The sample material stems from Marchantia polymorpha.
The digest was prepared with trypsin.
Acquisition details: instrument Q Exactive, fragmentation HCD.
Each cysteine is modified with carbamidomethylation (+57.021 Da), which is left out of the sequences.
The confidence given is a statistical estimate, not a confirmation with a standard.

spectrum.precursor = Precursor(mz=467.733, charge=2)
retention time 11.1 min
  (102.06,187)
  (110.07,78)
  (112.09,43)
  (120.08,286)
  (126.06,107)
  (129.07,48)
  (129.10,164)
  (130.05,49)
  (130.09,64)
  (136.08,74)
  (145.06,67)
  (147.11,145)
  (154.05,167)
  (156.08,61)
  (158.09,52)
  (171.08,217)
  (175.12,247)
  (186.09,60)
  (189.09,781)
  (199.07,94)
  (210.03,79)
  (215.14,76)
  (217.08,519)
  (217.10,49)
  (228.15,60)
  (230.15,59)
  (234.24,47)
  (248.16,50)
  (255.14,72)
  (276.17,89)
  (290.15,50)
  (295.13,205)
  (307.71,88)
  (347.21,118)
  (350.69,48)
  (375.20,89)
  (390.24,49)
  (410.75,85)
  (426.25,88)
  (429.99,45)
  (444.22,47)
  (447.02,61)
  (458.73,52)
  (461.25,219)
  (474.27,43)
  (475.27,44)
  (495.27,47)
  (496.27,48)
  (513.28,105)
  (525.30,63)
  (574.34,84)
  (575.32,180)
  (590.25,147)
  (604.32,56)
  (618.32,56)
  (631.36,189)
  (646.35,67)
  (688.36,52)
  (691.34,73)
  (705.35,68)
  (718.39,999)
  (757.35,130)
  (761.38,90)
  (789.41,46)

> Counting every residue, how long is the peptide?
The peptide has 9 residues.

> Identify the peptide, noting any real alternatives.
SESGLNATR (very high, 99%)

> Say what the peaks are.
102.06 [imm E], 112.09 [imm R-NH3], 145.06 [int. SG], 158.09 [y1-NH3], 175.12 [y1], 186.09 [int. NA], 189.09 [a2], 199.07 [b2-H2O], 217.08 [b2], 276.17 [y2], 347.21 [y3], 350.69 [y7-H2O 2+], 444.22 [y4-NH3], 458.73 [precursor-H2O 2+], 461.25 [y4], 574.34 [y5], 631.36 [y6], 718.39 [y7]

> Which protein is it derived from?
Mechanosensitive ion channel protein (AXG93_4360s1230, A0A176W1G9), residues 839 to 847.

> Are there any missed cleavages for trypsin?
Missed cleavages: none.

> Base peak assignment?
m/z 718.39 is due to y7, that is, the last 7 residues (SGLNATR), charge 1+.